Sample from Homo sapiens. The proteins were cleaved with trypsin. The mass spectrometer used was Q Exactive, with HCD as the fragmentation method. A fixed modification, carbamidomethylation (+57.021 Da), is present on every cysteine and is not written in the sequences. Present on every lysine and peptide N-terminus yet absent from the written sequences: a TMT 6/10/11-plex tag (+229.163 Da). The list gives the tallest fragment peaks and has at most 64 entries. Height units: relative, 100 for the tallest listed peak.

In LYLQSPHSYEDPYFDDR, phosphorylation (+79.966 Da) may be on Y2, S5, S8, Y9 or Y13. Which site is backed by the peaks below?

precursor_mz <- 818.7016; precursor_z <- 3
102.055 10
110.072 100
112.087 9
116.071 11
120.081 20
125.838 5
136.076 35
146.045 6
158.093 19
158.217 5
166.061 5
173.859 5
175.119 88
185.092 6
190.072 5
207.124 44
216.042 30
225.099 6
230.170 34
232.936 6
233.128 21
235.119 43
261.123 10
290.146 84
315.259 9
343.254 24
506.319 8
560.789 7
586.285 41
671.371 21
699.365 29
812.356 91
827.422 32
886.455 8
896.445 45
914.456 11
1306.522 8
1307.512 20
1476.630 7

Site = Y2; peptide = LY[Phospho]LQSPHSYEDPYFDDR. The evidence from b2 at 586.285, b3 at 699.365 and b4 at 827.422 fits Y2 and not S5. Supporting ion data: b2 at 586.285, b3 at 699.365 and b4 at 827.422. Fit: Y2, not S8. Checked against b2 at 586.285, b3 at 699.365 and b4 at 827.422: Y2 fits, no fit for Y9.

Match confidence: 99%
Annotated peaks:
110.072: Imm-H
812.356: y6
175.119: y1
290.146: y2
896.445: b5-H2O
207.124: internal PH-CO
235.119: internal PH
586.285: b2
136.076: Imm-Y
230.170: cleaved tag
827.422: b4
216.042: Imm-Y(ph)
699.365: b3
343.254: b1
671.371: a3
233.128: internal PY-CO
120.081: Imm-F
158.093: y1-NH3
914.456: b5
102.055: Imm-E
261.123: internal PY
112.087: Imm-R-NH3
315.259: a1
1306.522: y10
225.099: internal HS
185.092: internal SP